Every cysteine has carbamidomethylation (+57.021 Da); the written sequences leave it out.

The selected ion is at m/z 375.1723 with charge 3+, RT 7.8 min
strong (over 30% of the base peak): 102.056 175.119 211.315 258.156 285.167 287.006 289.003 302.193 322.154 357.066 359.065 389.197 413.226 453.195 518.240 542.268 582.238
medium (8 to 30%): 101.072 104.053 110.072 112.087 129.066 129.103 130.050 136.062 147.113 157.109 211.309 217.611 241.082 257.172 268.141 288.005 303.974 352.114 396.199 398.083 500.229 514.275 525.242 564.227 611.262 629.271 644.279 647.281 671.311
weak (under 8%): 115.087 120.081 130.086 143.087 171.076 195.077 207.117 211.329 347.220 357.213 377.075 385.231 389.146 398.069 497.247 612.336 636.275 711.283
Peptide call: RQQEEMM[Oxidation]R
Certainty: 80%
Alternatives: RQQEEM[Oxidation]MR (15%)
Source protein: Non-POU domain-containing octamer-binding protein (Nono, Q99K48)
Taxon: Mus musculus
Precursor neutral mass: 1122.495 Da
Ions assigned (top candidate): {"285.167": "b2", "102.056": "immonium E", "389.197": "y3-CH4SO", "175.119": "y1", "413.226": "b3", "518.240": "y4-CH4SO", "453.195": "y3", "322.154": "y2", "542.268": "b4", "258.156": "y2-CH4SO", "582.238": "y4", "268.141": "b2-NH3", "101.072": "immonium Q", "112.087": "immonium R-NH3", "104.053": "immonium M", "157.109": "y1-H2O", "514.275": "a4", "525.242": "b4-NH3", "257.172": "a2", "671.311": "b5", "564.227": "y4-H2O", "396.199": "b3-NH3", "647.281": "y5-CH4SO", "207.117": "b3++", "385.231": "a3", "143.087": "b2++", "711.283": "y5"}

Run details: The material is from Mus musculus. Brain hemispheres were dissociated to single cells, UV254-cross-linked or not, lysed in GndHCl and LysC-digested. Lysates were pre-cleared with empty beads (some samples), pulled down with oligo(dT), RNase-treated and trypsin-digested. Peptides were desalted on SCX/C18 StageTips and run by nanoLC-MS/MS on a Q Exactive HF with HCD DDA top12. The sample: material: brain hemisphere dissociated cells; genotype: wild type (R6/2 littermate); treatment: UV cross-linked (254 nm); extract: oligo(dT) pull-down of RNA-bound peptides; method: Q Exactive HF, C18 nanoLC, DDA. The digest was prepared with trypsin. Fragmentation used: HCD.